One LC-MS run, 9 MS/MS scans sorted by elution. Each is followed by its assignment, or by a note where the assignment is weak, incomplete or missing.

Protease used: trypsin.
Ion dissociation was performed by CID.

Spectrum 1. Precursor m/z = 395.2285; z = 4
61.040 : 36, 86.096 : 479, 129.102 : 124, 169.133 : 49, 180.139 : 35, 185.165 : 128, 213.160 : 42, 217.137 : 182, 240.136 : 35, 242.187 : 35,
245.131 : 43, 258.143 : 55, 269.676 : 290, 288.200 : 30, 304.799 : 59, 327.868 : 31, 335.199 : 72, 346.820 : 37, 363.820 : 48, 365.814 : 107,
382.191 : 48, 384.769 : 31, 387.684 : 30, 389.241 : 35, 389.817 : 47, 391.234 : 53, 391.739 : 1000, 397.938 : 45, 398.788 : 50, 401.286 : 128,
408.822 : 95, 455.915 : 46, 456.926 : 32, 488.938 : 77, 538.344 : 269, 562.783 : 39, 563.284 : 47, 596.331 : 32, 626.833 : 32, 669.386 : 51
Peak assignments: 86.096 -> imm. L/I, 129.102 -> y1-H2O, 185.165 -> a2, 213.160 -> b2, 258.143 -> y2-H2O, 335.199 -> b9+++, 387.684 -> y7-NH3++, 389.241 -> y3, 455.915 -> y12+++, 488.938 -> y13+++, 562.783 -> y10++, 563.284 -> y10++ iso1, 626.833 -> y11++
First choice: IVLKPVHTDADIEK
Reliability: 90%

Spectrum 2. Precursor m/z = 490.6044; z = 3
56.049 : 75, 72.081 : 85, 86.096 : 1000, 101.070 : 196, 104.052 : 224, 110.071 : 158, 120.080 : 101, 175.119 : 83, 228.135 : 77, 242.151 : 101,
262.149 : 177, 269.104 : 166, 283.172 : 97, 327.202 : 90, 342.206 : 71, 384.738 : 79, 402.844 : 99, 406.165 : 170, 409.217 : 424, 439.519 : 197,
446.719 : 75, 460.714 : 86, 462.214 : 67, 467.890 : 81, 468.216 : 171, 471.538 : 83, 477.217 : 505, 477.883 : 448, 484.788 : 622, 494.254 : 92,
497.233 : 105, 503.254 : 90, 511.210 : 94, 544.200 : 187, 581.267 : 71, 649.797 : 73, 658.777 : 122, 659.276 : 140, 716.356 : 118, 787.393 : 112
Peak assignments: 72.081 -> imm. V, 86.096 -> imm. L/I, 101.070 -> imm. Q, 242.151 -> b2, 327.202 -> y3-H2O, 716.356 -> y7, 787.393 -> y8
First choice: IQVTIQAGDQAPTK
Reliability: 60%

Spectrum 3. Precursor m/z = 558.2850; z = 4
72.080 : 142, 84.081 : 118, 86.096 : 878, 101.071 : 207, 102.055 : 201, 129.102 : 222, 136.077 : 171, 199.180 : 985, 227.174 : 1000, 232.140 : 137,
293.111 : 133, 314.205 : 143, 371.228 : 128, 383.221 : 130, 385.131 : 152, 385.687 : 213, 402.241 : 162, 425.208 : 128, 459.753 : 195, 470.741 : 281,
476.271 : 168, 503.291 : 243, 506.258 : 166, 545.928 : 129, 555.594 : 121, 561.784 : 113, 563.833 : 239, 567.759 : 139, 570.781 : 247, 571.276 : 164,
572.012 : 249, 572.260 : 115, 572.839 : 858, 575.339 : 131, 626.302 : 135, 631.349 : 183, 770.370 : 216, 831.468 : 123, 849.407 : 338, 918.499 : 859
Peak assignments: 72.080 -> imm. V, 84.081 -> imm. K-NH3, 86.096 -> imm. L/I, 101.071 -> imm. Q, 102.055 -> imm. E, 136.077 -> imm. Y, 385.687 -> y7++, 425.208 -> b7++, 470.741 -> y9++, 506.258 -> y10++, 570.781 -> y11++, 626.302 -> y12-NH3++, 770.370 -> y7, 849.407 -> b7
First choice: KSQNVYELQEAGIGGIC[+57.0215]HAR
Reliability: 90%

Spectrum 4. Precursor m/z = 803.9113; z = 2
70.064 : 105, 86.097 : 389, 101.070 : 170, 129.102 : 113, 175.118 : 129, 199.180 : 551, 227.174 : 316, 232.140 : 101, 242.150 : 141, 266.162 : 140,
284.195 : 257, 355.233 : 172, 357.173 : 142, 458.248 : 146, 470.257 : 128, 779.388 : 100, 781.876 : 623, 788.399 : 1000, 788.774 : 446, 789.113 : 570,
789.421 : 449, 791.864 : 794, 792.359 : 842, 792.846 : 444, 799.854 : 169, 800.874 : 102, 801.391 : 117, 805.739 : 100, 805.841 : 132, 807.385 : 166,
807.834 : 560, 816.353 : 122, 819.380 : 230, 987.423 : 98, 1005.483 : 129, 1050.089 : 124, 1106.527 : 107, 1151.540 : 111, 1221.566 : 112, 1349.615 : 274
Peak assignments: 86.097 -> imm. L/I, 175.118 -> y1
First choice: VC[+57.0215]LLSYASLC[+57.0215]HKR
Reliability: 60%
Close rivals: KKC[+57.0215]SWGASLAAASGGR, 10%

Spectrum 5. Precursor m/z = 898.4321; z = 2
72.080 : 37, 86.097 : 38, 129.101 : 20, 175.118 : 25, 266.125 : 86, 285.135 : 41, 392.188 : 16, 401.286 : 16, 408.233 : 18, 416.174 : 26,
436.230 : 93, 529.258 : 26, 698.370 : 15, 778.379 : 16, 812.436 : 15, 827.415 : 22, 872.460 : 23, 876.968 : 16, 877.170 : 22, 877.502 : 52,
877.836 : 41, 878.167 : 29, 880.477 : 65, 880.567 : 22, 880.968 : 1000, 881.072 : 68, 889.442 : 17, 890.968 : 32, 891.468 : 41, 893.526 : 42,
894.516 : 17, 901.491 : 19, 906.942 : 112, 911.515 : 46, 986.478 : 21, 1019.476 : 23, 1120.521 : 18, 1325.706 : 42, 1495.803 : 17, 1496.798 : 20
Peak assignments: 86.097 -> imm. L/I, 129.101 -> y1-H2O, 285.135 -> b2, 416.174 -> b3, 529.258 -> b4, 1019.476 -> y9, 1120.521 -> y10
First choice: FHMLFTPSEQSSAWK
Reliability: 90%

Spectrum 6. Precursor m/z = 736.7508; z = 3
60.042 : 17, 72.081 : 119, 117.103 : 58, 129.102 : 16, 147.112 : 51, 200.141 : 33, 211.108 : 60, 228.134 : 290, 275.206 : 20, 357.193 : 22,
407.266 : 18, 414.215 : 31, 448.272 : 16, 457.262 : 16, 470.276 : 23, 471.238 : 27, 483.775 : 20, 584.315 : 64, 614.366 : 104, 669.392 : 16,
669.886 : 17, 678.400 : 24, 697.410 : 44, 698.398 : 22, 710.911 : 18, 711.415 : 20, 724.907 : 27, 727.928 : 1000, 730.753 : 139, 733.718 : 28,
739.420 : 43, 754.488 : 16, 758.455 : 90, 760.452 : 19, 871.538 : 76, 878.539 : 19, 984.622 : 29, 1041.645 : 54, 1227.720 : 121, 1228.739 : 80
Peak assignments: 72.081 -> imm. V, 129.102 -> y1-H2O, 147.112 -> y1, 407.266 -> y3, 457.262 -> b8++, 483.775 -> b9-H2O++, 730.753 -> prec-H2O+++, 878.539 -> y7
First choice: RWLLSAVSASGTTETLKFLK
Reliability: 60%

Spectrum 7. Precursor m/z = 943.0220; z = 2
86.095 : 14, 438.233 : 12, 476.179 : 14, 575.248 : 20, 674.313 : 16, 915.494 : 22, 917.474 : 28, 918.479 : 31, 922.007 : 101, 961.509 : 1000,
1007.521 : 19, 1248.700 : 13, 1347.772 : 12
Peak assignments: 86.095 -> imm. L/I, 961.509 -> y8
First choice: HIVSQFIVATNTWLQK
Reliability: 50%

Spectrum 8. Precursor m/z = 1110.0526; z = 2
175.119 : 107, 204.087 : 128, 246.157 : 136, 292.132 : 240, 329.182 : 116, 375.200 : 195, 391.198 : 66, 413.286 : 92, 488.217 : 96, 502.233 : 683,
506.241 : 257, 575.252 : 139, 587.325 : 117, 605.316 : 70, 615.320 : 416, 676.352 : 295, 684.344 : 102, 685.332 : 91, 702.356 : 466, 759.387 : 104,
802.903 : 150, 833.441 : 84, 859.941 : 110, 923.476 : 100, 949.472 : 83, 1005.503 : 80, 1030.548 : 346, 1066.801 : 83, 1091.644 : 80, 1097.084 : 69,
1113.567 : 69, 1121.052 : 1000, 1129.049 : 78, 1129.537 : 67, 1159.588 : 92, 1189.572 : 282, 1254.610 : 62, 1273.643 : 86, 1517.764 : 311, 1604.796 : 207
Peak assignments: 175.119 -> y1, 246.157 -> y2, 292.132 -> internal YQ, 375.200 -> y3, 488.217 -> internal PFNE, 502.233 -> b4, 506.241 -> y4, 587.325 -> a5, 605.316 -> y5, 615.320 -> b5, 676.352 -> y6, 684.344 -> b6-H2O, 685.332 -> b6-NH3, 702.356 -> b6, 759.387 -> y14++, 802.903 -> y15++, 923.476 -> y17++, 1030.548 -> y10, 1159.588 -> y11, 1189.572 -> b10, 1273.643 -> y12, 1517.764 -> y14, 1604.796 -> y15
First choice: [-17.0265]-QVYQISPFNEPTGVAVMEAR
Reliability: 99%

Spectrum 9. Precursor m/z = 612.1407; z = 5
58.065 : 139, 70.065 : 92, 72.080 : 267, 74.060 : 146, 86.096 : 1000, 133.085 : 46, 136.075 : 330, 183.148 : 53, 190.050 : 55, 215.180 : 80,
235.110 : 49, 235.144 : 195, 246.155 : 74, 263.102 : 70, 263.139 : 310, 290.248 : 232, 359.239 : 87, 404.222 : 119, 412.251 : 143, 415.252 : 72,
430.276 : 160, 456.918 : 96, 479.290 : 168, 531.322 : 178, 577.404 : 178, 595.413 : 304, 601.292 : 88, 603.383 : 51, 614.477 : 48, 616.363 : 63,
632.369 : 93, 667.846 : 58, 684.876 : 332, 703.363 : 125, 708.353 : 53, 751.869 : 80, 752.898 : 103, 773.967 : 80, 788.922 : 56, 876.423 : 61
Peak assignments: 70.065 -> imm. P, 72.080 -> imm. V, 74.060 -> y1++, 86.096 -> imm. L/I, 235.144 -> y4-NH3++, 456.918 -> y12+++, 667.846 -> b11++, 684.876 -> y12++, 703.363 -> b12++, 752.898 -> b13++
First choice: IHDKNLNIWEAAVALPLAFHSVMPNKK
Reliability: 60%